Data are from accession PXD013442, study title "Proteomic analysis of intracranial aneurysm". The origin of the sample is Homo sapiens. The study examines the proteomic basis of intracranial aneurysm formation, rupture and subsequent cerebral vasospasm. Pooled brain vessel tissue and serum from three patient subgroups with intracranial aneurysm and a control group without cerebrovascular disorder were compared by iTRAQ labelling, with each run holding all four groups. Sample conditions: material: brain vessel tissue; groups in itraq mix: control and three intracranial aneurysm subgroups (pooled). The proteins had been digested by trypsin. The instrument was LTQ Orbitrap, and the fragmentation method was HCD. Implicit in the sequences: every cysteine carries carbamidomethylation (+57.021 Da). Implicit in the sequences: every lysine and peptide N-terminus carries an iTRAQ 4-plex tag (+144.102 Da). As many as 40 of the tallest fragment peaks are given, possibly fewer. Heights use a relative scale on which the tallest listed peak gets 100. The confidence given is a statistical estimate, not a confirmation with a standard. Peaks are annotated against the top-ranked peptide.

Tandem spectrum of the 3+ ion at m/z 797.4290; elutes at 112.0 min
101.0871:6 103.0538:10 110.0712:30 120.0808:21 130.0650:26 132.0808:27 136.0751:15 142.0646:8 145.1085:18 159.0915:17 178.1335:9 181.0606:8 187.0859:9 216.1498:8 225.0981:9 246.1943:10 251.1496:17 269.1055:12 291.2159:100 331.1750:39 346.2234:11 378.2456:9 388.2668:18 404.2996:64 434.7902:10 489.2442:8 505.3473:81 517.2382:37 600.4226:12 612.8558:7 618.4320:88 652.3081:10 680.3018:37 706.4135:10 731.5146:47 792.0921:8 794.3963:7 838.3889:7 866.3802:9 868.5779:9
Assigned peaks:
110.0712 → Imm-H
136.0751 → Imm-Y
145.1085 → cleaved tag
159.0915 → Imm-W
216.1498 → b1+
251.1496 → internal-HL
269.1055 → internal-MH
291.2159 → y1+
331.1750 → b2+
404.2996 → y2+
434.7902 → y6++
489.2442 → a4+
505.3473 → y3+
517.2382 → b4+
600.4226 → y4-H2O+
612.8558 → y9-NH3++
618.4320 → y4+
652.3081 → a5+
680.3018 → b5+
706.4135 → y11++
731.5146 → y5+
838.3889 → a6+
866.3802 → b6+
868.5779 → y6+
Interpretation: ADGEYWLGLQNMHLLTLK (confidence 0.99)
Calculated monoisotopic mass: 2389.2708 Da
Precursor error: -2.3 ppm
Intensity explained: 78%
Backbone bonds with an ion: 12 of 17
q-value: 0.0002
From protein: Microfibril-associated glycoprotein 4 (MFAP4, P55083)
Species: Homo sapiens
Precursor neutral mass: 2389.265 Da
Stretches of unproven order: G3-E4, G8-M12